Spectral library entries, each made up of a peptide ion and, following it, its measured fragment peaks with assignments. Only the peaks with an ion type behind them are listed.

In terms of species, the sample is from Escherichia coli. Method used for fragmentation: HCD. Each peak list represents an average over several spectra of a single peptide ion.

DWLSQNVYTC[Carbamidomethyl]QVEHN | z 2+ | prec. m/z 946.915
136.076 <26> (immonium Y)
270.120 <33> (y2)
274.119 <79> (a2)
284.101 <23> (b2-18)
302.112 <100> (b2)
387.188 <24> (a3)
399.157 <30> (y3)
415.184 <35> (b3)
498.220 <74> (y4)
887.373 <22> (y7)
1050.432 <40> (y8)
Probability correct: 0.99

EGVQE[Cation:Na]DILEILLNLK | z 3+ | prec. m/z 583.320
101.071 <11> (immonium Q)
102.055 <38> (a1)
129.103 <32> (y1-18)
130.087 <20> (y1-17)
147.113 <36> (y1)
159.077 <5> (a2)
169.061 <11> (b2-18)
187.072 <12> (b2)
260.198 <33> (y2)
268.130 <8> (b3-18)
285.157 <5> (internal GVQ)
357.214 <25> (y3-17)
374.241 <51> (y3)
470.302 <8> (y4-17)
487.325 <66> (y4)
565.223 <5> (b5)
600.409 <66> (y5)
662.239 <79> (b6-18)
680.250 <100> (b6)
713.493 <39> (y6)
765.336 <12> (a7)
775.322 <41> (b7-18)
793.333 <48> (b7)
824.529 <9> (y7-18)
842.535 <28> (y7)
878.424 <15> (a8)
888.406 <20> (b8-18)
906.418 <20> (b8)
1007.466 <12> (a9)
1017.450 <32> (b9-18)
1035.462 <32> (b9)
Probability correct: 0.99